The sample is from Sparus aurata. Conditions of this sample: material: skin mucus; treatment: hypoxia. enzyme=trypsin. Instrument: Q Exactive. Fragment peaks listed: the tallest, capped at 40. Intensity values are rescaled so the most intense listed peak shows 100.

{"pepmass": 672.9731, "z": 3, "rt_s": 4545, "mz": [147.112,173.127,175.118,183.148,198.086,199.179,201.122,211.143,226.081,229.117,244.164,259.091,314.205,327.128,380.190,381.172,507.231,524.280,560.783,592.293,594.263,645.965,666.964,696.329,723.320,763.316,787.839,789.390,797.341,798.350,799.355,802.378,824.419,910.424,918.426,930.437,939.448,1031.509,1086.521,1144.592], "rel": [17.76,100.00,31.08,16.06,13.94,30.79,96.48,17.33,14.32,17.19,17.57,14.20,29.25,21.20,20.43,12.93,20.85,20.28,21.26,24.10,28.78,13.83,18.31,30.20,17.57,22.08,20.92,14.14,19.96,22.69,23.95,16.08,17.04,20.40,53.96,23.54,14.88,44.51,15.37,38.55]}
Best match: QNTVEVM[Oxidation]MEDKGDSVYR
How sure: weak, 55%
Could also be: QNTVEVMM[Oxidation]EDKGDSVYR [very weak, 35%]
Too few site-determining ions to place the modification firmly.
Labelled peaks (best match): y_1 175.118, y_4 524.280, y_6 696.329, y_7 824.419, y_8 939.448, y_12++ 723.320, y_13++ 787.839, b_2-NH3 226.081, b_3-NH3 327.128, parent-H2O+++ 666.964